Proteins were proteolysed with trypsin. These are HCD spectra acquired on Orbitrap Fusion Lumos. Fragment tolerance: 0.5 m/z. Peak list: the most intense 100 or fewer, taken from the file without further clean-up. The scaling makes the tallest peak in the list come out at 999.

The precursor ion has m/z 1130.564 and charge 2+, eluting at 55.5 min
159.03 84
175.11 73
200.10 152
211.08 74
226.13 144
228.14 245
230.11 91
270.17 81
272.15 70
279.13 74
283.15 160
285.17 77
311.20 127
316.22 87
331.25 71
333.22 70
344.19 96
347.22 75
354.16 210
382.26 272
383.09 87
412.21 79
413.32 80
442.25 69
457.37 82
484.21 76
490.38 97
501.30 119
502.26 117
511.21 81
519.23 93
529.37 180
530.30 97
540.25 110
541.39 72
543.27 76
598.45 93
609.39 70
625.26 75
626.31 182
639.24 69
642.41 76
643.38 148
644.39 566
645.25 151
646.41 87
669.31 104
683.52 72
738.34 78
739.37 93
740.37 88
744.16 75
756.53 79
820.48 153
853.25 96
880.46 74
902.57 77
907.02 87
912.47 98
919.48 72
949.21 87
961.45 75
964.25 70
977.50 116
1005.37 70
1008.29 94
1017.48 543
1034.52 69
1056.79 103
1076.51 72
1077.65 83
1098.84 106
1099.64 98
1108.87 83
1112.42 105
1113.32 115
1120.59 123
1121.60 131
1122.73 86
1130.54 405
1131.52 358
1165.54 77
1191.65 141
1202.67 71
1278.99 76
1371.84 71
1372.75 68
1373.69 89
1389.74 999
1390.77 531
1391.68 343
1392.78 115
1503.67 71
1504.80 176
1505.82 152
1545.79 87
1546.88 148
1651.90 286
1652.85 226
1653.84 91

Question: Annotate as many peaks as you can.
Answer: y1 = 175.11; a2 = 200.10; b2-NH3 = 211.08; b2 = 228.14; y2-H2O = 285.17; a4 = 354.16; b4 = 382.26; b4 13C = 383.09; y4-H2O = 501.30; y4 = 519.23; b7 = 609.39; b8-H2O = 738.34; b8-NH3 = 739.37; b8 = 756.53; y7 = 820.48; y8-NH3 = 902.57; y8 = 919.48; y20^2 = 1017.48; y10 = 1120.59; precursor-H2O^2 = 1121.60; y11 = 1191.65; y13-H2O = 1371.84; y13 = 1389.74; y13 13C = 1390.77; y14 = 1504.80; y14 13C = 1505.82; y15 = 1651.90; y15 13C = 1652.85

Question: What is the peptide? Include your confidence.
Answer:
#1 NIPGAGVFDPTASNVTSLESQR - 99%

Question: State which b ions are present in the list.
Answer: b2, b4, b7 and b8.

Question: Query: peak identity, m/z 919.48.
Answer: m/z: 919.48 | Ion: y8 | Description: the last 8 residues (VTSLESQR), charge 1+

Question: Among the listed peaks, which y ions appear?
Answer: y1, y4, y7, y8, y10, y11, y13, y14, y15 and y20.